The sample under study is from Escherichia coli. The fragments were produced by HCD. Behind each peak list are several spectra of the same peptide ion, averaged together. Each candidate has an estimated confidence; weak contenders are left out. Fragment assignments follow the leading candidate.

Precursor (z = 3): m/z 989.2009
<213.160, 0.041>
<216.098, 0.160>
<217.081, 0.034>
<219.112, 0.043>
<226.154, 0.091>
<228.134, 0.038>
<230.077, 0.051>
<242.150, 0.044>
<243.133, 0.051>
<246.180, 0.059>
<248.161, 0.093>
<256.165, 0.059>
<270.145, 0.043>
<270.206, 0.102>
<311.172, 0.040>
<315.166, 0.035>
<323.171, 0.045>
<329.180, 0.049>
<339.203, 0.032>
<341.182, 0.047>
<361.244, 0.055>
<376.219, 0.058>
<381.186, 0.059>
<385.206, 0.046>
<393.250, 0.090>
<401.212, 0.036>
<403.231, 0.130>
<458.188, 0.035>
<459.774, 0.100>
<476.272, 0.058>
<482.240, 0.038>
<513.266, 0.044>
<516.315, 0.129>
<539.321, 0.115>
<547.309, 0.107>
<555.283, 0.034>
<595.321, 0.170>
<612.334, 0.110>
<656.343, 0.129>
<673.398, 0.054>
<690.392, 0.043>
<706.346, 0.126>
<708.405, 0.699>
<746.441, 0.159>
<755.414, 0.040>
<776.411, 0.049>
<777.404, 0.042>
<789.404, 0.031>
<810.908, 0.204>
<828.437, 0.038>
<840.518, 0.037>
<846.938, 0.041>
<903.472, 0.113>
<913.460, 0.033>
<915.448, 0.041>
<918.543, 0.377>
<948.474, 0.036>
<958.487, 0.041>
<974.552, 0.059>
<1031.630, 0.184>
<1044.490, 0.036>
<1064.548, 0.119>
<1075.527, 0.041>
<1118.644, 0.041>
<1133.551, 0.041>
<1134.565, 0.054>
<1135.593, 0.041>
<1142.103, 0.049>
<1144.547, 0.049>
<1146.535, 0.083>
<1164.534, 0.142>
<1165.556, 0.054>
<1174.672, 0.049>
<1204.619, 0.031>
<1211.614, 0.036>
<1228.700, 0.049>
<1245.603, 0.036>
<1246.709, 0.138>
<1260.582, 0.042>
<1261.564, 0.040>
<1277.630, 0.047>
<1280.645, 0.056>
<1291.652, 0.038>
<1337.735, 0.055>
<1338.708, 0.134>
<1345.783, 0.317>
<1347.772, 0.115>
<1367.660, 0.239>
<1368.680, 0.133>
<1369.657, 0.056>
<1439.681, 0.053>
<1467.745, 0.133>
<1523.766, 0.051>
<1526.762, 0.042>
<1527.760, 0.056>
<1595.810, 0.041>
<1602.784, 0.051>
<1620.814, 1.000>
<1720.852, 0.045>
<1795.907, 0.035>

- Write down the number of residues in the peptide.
  Peptide length = 28 residues.

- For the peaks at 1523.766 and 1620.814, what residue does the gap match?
  The spacing comes out at 97.048. That corresponds to proline (P), residue mass 97.053.

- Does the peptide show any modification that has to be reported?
  None to report.

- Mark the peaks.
  y2 248.161, y3 361.244, y4 476.272, y5 547.309, y8 903.472, y11 1280.645, y12 1367.660, y14 1523.766, y15 1620.814, y15++ 810.908, b4 381.186, b5 482.240, b6 595.321, b7 708.405, b8++ 403.231, b9 918.543, b9++ 459.774, b10 1031.630, b10++ 516.315, b11 1118.644, b12 1246.709, b13 1345.783, b13++ 673.398, y15-H2O 1602.784, b7-H2O 690.392, b12-H2O 1228.700, int SQ 216.098, int QV 228.134, int LSQ-H2O 311.172, int SQV 315.166, int LSQ 329.180, int PGVS 341.182, int PLLSQ 539.321, y12 isotope 1368.680

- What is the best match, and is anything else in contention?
    HSGVTILPLLSQVPGVSFTEQEVADLTK	firm, 99%

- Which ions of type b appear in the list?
  b4, b5, b6, b7, b8, b9, b10, b11, b12 and b13.

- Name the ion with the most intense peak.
  The m/z 1620.814 peak is y15, meaning the last 15 residues (PGVSFTEQEVADLTK), charge 1+.